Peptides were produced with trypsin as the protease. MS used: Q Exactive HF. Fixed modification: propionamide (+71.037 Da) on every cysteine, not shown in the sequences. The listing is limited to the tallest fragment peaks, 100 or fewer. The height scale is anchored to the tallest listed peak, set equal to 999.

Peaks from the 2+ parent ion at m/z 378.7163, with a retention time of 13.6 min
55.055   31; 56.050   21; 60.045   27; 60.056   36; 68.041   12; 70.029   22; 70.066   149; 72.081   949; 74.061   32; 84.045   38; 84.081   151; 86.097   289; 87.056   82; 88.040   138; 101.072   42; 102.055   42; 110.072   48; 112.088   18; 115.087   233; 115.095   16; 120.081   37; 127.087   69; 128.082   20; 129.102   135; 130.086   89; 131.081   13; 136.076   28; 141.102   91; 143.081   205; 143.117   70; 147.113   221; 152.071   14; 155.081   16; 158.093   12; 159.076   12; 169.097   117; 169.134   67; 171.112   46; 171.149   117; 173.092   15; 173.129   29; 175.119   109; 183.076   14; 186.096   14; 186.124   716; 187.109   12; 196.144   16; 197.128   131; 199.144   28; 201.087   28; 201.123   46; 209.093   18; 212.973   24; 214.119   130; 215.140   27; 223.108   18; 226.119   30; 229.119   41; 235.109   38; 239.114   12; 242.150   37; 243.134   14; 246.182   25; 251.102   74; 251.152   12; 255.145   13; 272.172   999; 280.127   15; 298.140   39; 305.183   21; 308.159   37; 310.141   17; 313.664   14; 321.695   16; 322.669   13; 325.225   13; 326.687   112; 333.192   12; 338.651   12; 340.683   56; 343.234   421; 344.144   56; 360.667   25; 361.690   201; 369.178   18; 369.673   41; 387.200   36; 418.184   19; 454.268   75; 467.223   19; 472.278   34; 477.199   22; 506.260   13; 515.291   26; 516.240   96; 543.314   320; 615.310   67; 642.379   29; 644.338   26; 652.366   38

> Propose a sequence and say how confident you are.
NVAEPVK (prob. 0.99)

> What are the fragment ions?
- 147.113: y1
- 246.182: y2
- 343.234: y3
- 472.278: y4
- 543.314: y5
- 642.379: y6
- 321.695: y6++
- 214.119: b2
- 129.102: y1-H2O
- 130.086: y1-NH3
- 325.225: y3-H2O
- 454.268: y4-H2O
- 87.056: a1
- 186.124: a2
- 280.127: AEP-H2O internal
- 298.140: AEP internal
- 70.066: P immonium
- 72.081: V immonium
- 84.045: E-H2O immonium
- 84.081: K-NH3 immonium
- 102.055: E immonium

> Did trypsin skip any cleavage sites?
Zero.

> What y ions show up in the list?
y1, y2, y3, y4, y5 and y6.